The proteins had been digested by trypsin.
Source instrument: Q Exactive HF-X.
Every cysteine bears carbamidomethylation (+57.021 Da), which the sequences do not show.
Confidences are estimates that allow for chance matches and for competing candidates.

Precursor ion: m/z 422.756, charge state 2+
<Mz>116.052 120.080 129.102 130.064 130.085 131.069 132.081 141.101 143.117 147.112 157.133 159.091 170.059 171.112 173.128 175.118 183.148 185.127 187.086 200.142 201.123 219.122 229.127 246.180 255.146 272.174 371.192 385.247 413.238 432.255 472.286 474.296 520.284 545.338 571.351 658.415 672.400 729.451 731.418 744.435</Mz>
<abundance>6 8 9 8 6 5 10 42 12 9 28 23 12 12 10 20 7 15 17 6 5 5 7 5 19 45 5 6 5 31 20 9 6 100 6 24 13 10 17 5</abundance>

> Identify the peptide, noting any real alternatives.
WLAIVSR (prob. 0.85); else LWISVAR (prob. 0.10)
Different peptides fit this precursor.

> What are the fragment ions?
Imm-W	159.09
y1	175.12
a2	272.17
y4	474.30
y5	545.34
y6	658.42

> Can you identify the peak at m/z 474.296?
The peak at m/z 474.296 is y4: the last 4 residues (IVSR), charge 1+.

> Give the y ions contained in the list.
y1, y4, y5 and y6.